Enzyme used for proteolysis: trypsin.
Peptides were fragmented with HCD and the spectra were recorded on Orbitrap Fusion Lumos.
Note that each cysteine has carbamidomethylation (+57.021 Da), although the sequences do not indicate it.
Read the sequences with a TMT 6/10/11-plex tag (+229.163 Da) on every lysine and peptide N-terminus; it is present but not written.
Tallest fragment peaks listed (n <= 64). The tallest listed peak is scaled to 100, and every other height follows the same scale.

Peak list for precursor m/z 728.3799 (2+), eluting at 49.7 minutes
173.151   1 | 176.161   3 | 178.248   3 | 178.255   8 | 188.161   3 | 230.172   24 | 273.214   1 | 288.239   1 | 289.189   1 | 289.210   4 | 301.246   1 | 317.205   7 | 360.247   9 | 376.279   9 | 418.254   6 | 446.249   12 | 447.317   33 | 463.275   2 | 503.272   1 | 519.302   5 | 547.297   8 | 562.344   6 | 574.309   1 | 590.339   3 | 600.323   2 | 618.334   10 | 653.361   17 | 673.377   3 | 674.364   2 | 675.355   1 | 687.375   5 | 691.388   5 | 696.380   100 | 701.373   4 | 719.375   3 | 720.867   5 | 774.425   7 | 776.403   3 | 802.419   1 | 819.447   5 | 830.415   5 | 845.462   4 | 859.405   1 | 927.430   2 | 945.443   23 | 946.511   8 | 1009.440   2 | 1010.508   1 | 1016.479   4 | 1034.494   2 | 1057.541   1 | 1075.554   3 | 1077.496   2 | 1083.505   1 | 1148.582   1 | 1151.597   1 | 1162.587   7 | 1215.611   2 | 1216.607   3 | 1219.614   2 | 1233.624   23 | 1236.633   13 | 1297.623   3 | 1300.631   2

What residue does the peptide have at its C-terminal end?
Lysine (K).

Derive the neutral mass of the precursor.
A neutral mass of 1454.745 Da follows from (m/z − 1.00728) × 2.

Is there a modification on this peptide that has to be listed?
Yes. Reportable: oxidation on M5.

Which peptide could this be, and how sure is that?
{"SETAM(ox)EDAK": 0.99}

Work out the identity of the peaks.
intact tag 230.172
a1+ 289.210
b1+ 317.205
y1+ 376.279
a2+ 418.254
b2+ 446.249
y2+ 447.317
a3+ 519.302
b3+ 547.297
y3+ 562.344
a4+ 590.339
b4-H2O+ 600.323
b4+ 618.334
y4-H2O+ 673.377
y4-NH3+ 674.364
y4+ 691.388
p-CH4SO++ 696.380
b5-CH4SO+ 701.373
p-H2O++ 719.375
y5-CH4SO+ 774.425
b6-CH4SO+ 830.415
y6-CH4SO+ 845.462
b7-CH4SO+ 945.443
y7-CH4SO+ 946.511
b7+ 1009.440
y7+ 1010.508
b8-CH4SO+ 1016.479
y8-CH4SO+ 1075.554

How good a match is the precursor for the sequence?
The computed m/z is 728.3737; the error is therefore +8.5 ppm.

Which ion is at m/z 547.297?
The peak at m/z 547.297 comes from b3+, that is, the first 3 residues (SET), charge 1+.

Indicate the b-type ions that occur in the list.
b1, b2, b3, b4 and b7.